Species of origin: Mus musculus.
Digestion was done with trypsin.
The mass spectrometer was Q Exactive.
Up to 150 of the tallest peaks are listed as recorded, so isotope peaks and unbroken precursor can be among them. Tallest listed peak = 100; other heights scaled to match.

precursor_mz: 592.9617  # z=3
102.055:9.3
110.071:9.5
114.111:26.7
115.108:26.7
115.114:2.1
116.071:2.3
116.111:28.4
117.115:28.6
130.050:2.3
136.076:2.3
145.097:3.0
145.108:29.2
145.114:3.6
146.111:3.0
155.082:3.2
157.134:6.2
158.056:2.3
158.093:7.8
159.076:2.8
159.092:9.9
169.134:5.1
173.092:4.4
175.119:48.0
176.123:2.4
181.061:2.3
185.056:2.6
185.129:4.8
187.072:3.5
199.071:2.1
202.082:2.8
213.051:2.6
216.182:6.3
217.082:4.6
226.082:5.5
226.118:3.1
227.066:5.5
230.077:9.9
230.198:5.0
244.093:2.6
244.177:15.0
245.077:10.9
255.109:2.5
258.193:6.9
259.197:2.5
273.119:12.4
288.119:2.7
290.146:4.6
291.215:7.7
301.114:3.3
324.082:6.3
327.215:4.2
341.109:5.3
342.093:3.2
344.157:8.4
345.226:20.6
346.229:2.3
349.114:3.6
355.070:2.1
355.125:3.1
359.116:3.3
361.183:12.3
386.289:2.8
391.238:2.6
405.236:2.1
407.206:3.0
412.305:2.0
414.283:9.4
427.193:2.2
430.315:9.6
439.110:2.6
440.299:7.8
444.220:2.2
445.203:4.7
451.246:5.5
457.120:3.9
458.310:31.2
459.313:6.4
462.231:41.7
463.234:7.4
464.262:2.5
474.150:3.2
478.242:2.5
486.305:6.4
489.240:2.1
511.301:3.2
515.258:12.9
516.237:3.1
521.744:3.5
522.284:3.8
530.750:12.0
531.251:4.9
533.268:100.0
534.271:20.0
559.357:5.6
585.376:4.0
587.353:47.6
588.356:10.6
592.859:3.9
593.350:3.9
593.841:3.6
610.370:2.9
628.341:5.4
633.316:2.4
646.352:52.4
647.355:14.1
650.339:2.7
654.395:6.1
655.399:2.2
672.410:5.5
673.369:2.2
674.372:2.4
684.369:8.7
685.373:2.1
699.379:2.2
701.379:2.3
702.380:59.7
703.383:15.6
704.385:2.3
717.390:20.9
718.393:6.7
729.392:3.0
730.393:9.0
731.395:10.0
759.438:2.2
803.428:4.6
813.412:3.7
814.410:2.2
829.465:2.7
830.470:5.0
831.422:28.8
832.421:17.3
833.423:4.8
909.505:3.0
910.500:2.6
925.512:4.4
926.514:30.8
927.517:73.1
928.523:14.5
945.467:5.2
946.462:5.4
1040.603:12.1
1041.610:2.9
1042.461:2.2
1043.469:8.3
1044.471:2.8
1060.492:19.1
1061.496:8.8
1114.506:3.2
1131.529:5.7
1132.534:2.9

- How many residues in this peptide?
  Length: 15 residues.

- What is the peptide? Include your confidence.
  1. (itraq4)-VTLEDENDALATADR (firm, 99%)

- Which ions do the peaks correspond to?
  - immonium E, 102.055
- tag reporter, 114.111
- tag reporter, 115.108
- tag reporter, 115.114
- tag reporter, 116.111
- tag reporter, 117.115
- AT-CO internal, 145.097
- cleaved tag, 145.108
- cleaved tag 13C, 146.111
- AT-H2O internal, 155.082
- AL-CO internal, 157.134
- y1-NH3, 158.093
- DA-CO internal, 159.076
- AT internal, 173.092
- y1, 175.119
- y1 13C, 176.123
- AL internal, 185.129
- DA internal, 187.072
- ND-CO internal, 202.082
- a1, 216.182
- ED-CO internal, 217.082
- EN-H2O internal, 226.082
- ED-H2O internal, 227.066
- ND internal, 230.077
- EN internal, 244.093
- b1, 244.177
- ED internal, 245.077
- y2-NH3, 273.119
- TAD internal, 288.119
- y2, 290.146
- NDA internal, 301.114
- b2-H2O, 327.215
- y3-NH3, 344.157
- b2, 345.226
- b2 13C, 346.229
- y3, 361.183
- a3, 430.315
- b3-H2O, 440.299
- y4-H2O, 444.220
- y4-NH3, 445.203
- b3, 458.310
- b3 13C, 459.313
- y4, 462.231
- y4 13C, 463.234
- DEND internal, 474.150
- y5-H2O, 515.258
- y5-NH3, 516.237
- y5, 533.268
- y5 13C, 534.271
- a4, 559.357
- b4, 587.353
- b4 13C, 588.356
- y6-H2O, 628.341
- y6, 646.352
- y6 13C, 647.355
- b5-H2O, 684.369
- b5-H2O 13C, 685.373
- y7-H2O, 699.379
- b5, 702.380
- b5 13C, 703.383
- b5 13C2, 704.385
- y7, 717.390
- y7 13C, 718.393
- a6, 803.428
- b6-H2O, 813.412
- b6-H2O 13C, 814.410
- b6, 831.422
- b6 13C, 832.421
- b6 13C2, 833.423
- b7, 945.467
- y9, 946.462
- b8-NH3, 1043.469
- b8-NH3 13C, 1044.471
- b8, 1060.492
- b8 13C, 1061.496
- b9-NH3, 1114.506
- b9, 1131.529
- b9 13C, 1132.534

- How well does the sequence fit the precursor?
  Theory gives m/z 592.9626; the error is then -1.5 ppm.

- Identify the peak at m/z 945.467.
  The peak at m/z 945.467 comes from b7, that is, the first 7 residues (VTLEDEN), charge 1+.

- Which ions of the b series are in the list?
  b1, b2, b3, b4, b5, b6, b7, b8 and b9.

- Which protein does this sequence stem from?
  Protein MENT (Ment, Q569E4), residues 68 to 82 (other genes whose proteins hold it: 1).